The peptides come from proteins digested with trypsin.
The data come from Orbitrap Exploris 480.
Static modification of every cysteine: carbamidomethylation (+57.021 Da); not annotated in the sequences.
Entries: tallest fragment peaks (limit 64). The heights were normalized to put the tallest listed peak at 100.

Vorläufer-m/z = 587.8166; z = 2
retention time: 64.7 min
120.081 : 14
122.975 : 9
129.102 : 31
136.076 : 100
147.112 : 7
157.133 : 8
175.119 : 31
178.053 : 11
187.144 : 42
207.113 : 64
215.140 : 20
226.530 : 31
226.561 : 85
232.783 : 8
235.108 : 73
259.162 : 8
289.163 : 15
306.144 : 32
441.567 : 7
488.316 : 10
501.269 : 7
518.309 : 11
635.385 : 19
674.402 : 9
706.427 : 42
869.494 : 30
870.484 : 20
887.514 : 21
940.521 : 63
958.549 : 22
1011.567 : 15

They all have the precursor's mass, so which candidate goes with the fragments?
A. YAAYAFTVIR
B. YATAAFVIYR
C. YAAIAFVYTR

A (YAAYAFTVIR). How many b and y ions does each candidate match? 9 for A, 4 for B and 6 for C.

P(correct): 0.99
Marked peaks: y1 (175.119); y4 (488.316); y5 (635.385); y6 (706.427); y7 (869.494); y8 (940.521); y9 (1011.567); b2 (235.108); b3 (306.144); a2 (207.113); F immonium (120.081); Y immonium (136.076)
Likely co-fragmented peptide: TLAGGVGVPFVR (2+), giving b2 (215.140); y4 (518.309); y6 (674.402); y9 (887.514); y10 (958.549)